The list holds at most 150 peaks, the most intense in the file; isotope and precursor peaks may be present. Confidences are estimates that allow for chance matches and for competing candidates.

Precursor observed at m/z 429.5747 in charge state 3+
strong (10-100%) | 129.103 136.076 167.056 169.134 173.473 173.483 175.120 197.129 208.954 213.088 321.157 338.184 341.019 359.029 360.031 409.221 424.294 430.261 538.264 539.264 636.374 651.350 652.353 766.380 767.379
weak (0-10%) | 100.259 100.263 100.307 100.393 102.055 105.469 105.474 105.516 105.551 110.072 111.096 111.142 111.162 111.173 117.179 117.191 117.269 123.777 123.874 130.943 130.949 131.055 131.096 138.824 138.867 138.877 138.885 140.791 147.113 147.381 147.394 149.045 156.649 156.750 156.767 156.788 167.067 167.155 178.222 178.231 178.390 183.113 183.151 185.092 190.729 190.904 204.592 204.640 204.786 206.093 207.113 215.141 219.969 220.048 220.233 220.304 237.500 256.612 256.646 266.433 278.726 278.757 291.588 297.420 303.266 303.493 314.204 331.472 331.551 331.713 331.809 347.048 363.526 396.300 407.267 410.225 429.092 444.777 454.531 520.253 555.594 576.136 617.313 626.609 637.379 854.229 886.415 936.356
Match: KVPVPDLEAYR (very strong, 99%)
Modifications: none; Elemental formula: C59H95N15O17; Monoisotopic mass: 1285.7030 Da; Precursor error: -0.6 ppm; Explained intensity: 36%; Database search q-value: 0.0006; From protein: Phosphoenolpyruvate synthase (DVU_1833, Q72B07); Species: Nitratidesulfovibrio vulgaris; Observed mass: 1285.702 Da; Residues the ladder does not order: K1-V4
Peaks accounted for:
  409.221 y3+
  538.264 y4+
  175.120 y1+
  651.350 y5+
  136.076 immonium Y
  338.184 y2+
  766.380 y6+
  424.294 b4+
  636.374 b6+
  539.264 y4+ isotope
  321.157 y2-NH3+
  767.379 y6+ isotope
  652.353 y5+ isotope
  410.225 y3+ isotope
  102.055 immonium E
  396.300 a4+
  407.267 b4-NH3+
  520.253 y4-H2O+
  637.379 b6+ isotope

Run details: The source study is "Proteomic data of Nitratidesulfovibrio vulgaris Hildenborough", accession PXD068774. The sample was taken from Nitratidesulfovibrio vulgaris str. Hildenborough. Conditions of this sample: strain: Hildenborough DSM 644; material: whole cell pellet; treatment: no sulfamethoxazole; dose: 0 µM; medium: hydrogen, acetate, sulfate; time: day 31, late stationary phase; extract: tryptic digest of crude extract. Cleaved with trypsin. Fragmentation: HCD; instrument: Orbitrap Fusion.